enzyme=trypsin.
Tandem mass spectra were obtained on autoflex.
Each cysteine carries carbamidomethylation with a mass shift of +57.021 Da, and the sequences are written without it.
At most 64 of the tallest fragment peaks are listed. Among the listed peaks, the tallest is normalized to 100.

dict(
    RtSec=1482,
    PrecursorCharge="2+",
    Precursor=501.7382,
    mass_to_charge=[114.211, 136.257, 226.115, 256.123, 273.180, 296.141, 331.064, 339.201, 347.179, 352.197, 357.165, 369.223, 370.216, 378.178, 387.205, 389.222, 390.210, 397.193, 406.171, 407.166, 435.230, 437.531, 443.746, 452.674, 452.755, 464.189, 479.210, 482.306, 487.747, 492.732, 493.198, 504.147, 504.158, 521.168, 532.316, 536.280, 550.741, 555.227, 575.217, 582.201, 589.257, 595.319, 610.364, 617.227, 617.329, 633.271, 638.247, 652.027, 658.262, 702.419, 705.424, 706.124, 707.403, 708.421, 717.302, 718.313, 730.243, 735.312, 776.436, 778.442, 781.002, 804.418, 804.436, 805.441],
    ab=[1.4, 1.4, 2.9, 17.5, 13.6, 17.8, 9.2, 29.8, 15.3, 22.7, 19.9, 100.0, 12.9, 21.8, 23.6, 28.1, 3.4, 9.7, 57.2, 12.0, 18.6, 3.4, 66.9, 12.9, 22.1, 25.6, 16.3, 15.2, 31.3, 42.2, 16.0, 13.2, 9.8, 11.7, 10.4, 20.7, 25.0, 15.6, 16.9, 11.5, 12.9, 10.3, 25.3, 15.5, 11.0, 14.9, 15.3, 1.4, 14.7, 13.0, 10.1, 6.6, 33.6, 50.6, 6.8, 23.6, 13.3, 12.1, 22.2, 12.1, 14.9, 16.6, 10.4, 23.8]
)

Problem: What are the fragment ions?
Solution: 369.223 y3 +PPR | 482.306 y4 +L | 610.364 y5 +Q | 521.168 b4 | 352.197 y3-17 | 776.436 y7-98 | 504.147 b4-17 | 536.280 b5-98 | 617.227 b5-17 | 452.755 precursor-98^2 | 492.732 precursor-18^2 | 339.201 PQL internal

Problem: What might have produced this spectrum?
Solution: QS[Phospho]PQLPPR [99%]

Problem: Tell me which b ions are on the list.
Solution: b4.